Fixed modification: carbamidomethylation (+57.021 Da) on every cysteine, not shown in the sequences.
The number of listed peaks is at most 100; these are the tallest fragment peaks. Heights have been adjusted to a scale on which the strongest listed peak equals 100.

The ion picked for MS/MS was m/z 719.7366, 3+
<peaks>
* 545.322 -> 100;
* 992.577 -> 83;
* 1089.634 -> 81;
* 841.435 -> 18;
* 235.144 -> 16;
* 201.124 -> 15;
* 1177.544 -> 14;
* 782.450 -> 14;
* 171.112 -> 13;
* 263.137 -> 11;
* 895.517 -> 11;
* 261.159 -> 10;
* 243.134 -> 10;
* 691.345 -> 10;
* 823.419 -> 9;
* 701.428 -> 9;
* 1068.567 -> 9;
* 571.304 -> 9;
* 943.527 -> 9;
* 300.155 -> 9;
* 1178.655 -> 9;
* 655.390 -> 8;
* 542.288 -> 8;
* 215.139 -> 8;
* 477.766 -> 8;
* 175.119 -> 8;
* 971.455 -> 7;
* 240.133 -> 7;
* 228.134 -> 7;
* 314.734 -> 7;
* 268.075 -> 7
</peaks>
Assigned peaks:
y6: 782.450
y7 +L: 895.517
y8 +P: 992.577
y9 +P: 1089.634
y9^2: 545.322
b2 +LG: 171.112
b5 +IEE: 542.288
b8 +GIE: 841.435
b10 +LN: 1068.567
b8-H2O: 823.419
int(IE-CO): 215.139
int(LN): 228.134
int(IE): 243.134
int(LF): 261.159
int(GIE): 300.155
Best match: LGIEEGIELNPPLFDLFLK
Confidence: high
Other contenders: -
Monoisotopic mass: 2156.1769 Da | Precursor mass error: +5.1 ppm | Share of listed intensity explained: 72% | Cleavages seen: 7 of 18 | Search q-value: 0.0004 | From protein: Phosphoribosylaminoimidazole-succinocarboxamide synthase (purC, P0A7D9) | Neutral mass: 2156.188 Da | Stretches of unproven order: L1-G2, I3-E5, G6-E8, L9-N10, F14-K19

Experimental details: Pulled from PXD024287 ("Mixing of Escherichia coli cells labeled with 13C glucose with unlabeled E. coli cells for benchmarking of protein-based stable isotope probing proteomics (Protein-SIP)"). Sample: Escherichia coli. Sample conditions: strain: K-12; material: cell pellet; medium: M9 minimal medium with glucose. enzyme=trypsin. Instrument: Q Exactive Plus (fragmentation by HCD).